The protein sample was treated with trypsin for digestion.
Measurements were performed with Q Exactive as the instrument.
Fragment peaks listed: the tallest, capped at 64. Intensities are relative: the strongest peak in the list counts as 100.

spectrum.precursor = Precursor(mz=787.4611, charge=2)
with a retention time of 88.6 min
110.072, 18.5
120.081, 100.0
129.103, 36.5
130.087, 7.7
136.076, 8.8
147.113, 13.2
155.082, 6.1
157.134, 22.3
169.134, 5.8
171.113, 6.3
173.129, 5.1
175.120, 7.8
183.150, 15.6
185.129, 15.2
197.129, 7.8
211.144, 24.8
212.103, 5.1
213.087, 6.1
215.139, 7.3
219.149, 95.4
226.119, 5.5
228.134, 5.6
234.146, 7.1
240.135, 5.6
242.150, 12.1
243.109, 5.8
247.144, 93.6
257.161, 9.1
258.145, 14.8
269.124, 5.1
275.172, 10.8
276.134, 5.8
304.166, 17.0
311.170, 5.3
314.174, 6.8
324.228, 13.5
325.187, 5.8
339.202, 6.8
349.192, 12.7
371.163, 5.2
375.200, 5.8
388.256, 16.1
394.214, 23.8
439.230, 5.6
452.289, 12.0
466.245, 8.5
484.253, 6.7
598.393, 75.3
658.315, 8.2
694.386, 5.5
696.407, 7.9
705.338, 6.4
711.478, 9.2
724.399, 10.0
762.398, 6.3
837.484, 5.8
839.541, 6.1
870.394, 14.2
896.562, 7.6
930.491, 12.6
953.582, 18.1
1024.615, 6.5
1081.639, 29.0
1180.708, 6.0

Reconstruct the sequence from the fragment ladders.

With m/z 787.4611 and charge 2+, the precursor has a neutral mass of 1572.908 Da.

Reading from the C-terminal end, the y series starts at water plus a proton (19.018):
y1 147.113: +128.095 = K
y2 275.172: +128.059 = Q
y3 388.256: +113.084 = L/I
y5 598.393: +210.137 = a gap that may be L/I + P (this step gives no order)
y6 711.478: +113.085 = L/I
y ion 839.541: +128.063 = a gap that may be Q, or A + G (this step gives no order)
y ion 896.562: +57.021 = G
y ion 953.582: +57.020 = G
y ion 1024.615: +71.033 = A
y ion 1081.639: +57.024 = G
y ion 1180.708: +99.069 = V
Last y -> MH+ (whole peptide): 393.21 = residues not identified by this step

b fragments, read from the N-terminus, starting with one proton (1.007):
b2 247.144: +246.137 = a gap that may be F + V (this step gives no order)
b3 394.214: +147.070 = F

The steps fix [gap 246.137]FVGAGG[gap 128.063]L[gap 210.137]LQK, where a mass stands for residues that they leave open. Leu and Ile weigh the same, so both are written L.

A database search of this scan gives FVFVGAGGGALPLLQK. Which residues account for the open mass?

- FV: calculated 246.137, observed 246.137
- GA: calculated 128.059, observed 128.063
- PL: calculated 210.137, observed 210.137
Calculated mass 1572.903 Da; observed 1572.908 Da.

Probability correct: 99%
Peak assignments:
ion	m/z
imm. F	120.081
y1-H2O	129.103
y1-NH3	130.087
y1	147.113
int AL-CO	157.134
int LP-CO	183.150
int AL	185.129
int LP	211.144
a2	219.149
int VGA	228.134
int LQ	242.150
int GAGG	243.109
b2	247.144
y2-H2O	257.161
y2-NH3	258.145
y2	275.172
int FVG	304.166
int LPL	324.228
int GALP	339.202
y3	388.256
b3	394.214
int PLLQ	452.289
y5	598.393
y6	711.478
y8	839.541
y9	896.562
y10	953.582
y11	1024.615
y12	1081.639
y13	1180.708